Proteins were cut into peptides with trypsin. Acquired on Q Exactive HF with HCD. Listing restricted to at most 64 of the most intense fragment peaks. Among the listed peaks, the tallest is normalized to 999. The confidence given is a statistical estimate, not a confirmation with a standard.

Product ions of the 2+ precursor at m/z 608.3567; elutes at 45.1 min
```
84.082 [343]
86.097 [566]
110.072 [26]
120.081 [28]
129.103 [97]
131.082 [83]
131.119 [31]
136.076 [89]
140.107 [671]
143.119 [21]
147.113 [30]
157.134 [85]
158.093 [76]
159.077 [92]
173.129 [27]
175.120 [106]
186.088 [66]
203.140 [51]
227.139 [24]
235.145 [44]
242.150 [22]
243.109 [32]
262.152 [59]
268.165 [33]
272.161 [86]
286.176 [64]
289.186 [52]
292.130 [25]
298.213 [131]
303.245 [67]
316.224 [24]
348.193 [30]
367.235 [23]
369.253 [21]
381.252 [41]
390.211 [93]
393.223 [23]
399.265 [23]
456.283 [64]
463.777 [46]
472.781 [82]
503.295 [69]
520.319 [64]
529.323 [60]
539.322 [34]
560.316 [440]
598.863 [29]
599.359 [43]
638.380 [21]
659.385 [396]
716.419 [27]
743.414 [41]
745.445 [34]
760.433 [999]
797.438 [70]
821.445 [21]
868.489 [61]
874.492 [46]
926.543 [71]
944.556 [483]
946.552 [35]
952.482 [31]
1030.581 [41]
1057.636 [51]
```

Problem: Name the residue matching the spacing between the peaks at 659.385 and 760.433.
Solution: They sit 101.048 apart, and that matches threonine (T) (residue mass 101.048).

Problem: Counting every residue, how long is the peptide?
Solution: 11 residues in total.

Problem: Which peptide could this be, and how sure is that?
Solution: SAIK[Propionyl]TVGLQSR (0.90)

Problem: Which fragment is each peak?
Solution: 175.120 y1, 262.152 y2, 390.211 y3, 503.295 y4, 560.316 y5, 659.385 y6, 760.433 y7, 944.556 y8, 472.781 y8++, 1057.636 y9, 529.323 y9++, 159.077 b2, 272.161 b3, 456.283 b4, 158.093 y1-NH3, 743.414 y7-NH3, 926.543 y8-H2O, 463.777 y8-H2O++, 520.319 y9-H2O++, 539.322 b5-H2O, 131.082 a2, 599.359 precursor-H2O++, 242.150 int LQ, 268.165 int K[Propionyl]T-H2O, 286.176 int K[Propionyl]T, 298.213 int IK[Propionyl], 369.253 int AIK[Propionyl], 381.252 int IK[Propionyl]T-H2O, 399.265 int IK[Propionyl]T, 86.097 immonium L/I

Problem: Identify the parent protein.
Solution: Very-long-chain 3-oxoacyl-CoA reductase (HSD17B12, Q53GQ0), residues 258 to 268.

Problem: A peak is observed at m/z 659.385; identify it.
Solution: mz=659.385; ion=y6; description=the last 6 residues (VGLQSR), charge 1+

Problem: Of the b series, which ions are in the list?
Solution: b2, b3 and b4.